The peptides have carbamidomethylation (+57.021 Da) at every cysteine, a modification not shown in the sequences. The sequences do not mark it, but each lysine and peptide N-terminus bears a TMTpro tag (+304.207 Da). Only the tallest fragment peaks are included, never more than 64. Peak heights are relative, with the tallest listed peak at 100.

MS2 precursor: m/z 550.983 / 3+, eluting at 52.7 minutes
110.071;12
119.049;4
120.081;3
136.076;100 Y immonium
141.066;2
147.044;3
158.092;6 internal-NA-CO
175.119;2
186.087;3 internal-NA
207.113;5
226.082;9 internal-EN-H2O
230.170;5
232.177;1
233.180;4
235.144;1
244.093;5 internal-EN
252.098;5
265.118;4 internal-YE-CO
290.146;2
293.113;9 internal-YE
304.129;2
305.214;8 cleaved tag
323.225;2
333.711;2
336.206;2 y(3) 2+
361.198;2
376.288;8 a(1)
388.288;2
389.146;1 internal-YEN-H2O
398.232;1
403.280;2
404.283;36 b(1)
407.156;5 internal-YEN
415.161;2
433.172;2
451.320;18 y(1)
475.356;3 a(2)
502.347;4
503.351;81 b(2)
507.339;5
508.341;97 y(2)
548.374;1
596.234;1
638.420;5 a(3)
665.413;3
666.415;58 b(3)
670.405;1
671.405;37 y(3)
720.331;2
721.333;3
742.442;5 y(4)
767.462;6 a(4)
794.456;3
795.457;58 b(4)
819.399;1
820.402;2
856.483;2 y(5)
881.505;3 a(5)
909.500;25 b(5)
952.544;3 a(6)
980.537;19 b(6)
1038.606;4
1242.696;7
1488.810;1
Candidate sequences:
  VVYENAYGK, 0.99
PTMs: only the fixed ones; Formula: C64[13C]14H121N13[15N]4O21; Monoisotopic mass: 1649.9274 Da; Explained intensity: 85%; Neutral mass: 1649.927 Da; Residues the ladder does not order: none

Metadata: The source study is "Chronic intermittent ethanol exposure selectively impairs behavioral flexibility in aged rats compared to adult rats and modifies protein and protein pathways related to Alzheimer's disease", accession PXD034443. The sample under study is from Rattus norvegicus. Conditions of this sample: material: hippocampus; time: aged (70 weeks old at start); tmt mix: ethanol gavage and water gavage rats; fraction: 6. Cleaved with trypsin. Recorded on Q Exactive HF.